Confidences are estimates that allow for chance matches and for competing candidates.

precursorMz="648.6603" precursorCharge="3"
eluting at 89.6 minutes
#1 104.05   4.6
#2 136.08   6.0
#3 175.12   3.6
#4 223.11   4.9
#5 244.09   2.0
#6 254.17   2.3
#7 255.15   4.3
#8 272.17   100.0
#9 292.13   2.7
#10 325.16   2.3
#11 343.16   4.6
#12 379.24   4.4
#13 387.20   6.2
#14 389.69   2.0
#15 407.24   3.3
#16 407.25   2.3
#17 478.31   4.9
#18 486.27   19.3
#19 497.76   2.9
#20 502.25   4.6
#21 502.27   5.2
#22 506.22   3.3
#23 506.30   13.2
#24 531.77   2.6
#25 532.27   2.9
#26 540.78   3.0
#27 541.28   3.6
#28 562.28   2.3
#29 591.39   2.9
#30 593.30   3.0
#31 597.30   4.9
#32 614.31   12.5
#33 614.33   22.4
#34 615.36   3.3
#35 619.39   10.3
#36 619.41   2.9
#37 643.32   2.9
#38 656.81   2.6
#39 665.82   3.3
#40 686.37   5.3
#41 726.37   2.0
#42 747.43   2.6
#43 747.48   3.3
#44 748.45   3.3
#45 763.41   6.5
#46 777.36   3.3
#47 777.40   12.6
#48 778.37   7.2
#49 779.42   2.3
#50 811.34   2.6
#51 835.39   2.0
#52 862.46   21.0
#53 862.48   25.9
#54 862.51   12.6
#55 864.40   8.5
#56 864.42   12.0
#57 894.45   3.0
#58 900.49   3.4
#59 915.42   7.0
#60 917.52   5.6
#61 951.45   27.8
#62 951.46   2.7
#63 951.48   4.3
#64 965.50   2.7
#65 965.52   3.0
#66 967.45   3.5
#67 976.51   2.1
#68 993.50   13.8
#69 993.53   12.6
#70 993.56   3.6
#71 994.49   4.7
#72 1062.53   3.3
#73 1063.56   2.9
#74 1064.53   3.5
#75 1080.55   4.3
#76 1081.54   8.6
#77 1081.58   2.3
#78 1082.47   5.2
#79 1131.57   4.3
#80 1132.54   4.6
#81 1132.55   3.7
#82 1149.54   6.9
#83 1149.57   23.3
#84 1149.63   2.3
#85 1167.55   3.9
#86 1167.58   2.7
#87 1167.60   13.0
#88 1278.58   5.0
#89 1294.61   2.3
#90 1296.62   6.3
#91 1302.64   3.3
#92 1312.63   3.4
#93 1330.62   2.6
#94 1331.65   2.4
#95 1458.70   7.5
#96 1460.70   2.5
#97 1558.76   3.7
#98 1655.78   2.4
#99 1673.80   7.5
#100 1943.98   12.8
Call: VGIHVLQDMSSYQVDPR
Assignment confidence: almost certain
Mass error: +1.0 ppm
Share of listed intensity explained: 52%
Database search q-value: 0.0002
Source protein: Myoferlin (D915_000973, A0A4E0RXP6)
Stretches of unproven order: V1-G2, I3-H4, Q7-D8
Peak labels: Imm-M 104.05 | Imm-Y 136.08 | y1 175.12 | internal-QD 244.09 | y2-NH3 255.15 | y2 272.17 | internal-YQ 292.13 | internal-QVD 343.16 | y3 387.20 | b4 407.24 | a5 478.31 | y4 486.27 | b5 506.30 | b10-H2O^2+ 531.77 | b10-NH3^2+ 532.27 | b10^2+ 540.78 | b10^2+ iso1 541.28 | y5-NH3 597.30 | y5 614.33 | b6 619.39 | b12-H2O^2+ 656.81 | b12^2+ 665.82 | y6 777.40 | b8 862.48 | y7 864.42 | y15^2+ 894.45 | y8 951.46 | b9-NH3 976.51 | b9 993.53 | b10-H2O 1062.53 | b10 1080.55 | y9 1082.47 | b11-H2O 1149.57 | b11 1167.58 | b12-H2O 1312.63 | b13 1458.70 | b15-NH3 1655.78

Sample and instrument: Sample from Fasciola hepatica. Conditions of this sample: material: extracellular vesicles from excretory-secretory products; time: adult stage, 5 h culture; extract: gravity flow dialysis isolation. Enzyme used for proteolysis: trypsin.